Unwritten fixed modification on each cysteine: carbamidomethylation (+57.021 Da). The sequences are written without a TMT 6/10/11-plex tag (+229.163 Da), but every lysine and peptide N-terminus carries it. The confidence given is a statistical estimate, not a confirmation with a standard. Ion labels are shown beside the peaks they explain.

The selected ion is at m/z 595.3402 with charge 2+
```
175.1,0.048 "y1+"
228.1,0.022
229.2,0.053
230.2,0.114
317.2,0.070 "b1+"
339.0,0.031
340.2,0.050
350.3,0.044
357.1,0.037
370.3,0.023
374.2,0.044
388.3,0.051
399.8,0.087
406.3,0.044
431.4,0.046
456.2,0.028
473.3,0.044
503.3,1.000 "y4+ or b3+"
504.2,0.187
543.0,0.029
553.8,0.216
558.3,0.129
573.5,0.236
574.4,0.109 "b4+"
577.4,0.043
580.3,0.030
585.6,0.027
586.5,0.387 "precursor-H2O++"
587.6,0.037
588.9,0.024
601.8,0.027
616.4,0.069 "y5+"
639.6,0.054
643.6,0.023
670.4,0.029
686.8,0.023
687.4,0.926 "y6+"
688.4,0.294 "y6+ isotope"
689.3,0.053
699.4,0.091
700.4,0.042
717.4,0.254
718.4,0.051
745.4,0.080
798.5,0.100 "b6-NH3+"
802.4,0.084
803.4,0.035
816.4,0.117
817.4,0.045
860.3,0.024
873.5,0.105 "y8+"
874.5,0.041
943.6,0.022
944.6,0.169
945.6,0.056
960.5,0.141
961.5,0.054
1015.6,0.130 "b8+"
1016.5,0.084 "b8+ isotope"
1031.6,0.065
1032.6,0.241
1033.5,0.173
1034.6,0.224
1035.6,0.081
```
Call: SEGAIQSLR
ID confidence: 0.75
Other contenders: none

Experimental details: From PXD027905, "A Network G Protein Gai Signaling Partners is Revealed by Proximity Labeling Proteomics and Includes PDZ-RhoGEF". The sample comes from Homo sapiens. Digestion: trypsin. Instrument: Orbitrap Fusion (fragmentation by CID). The fragment scans are low resolution (about ±0.5 m/z).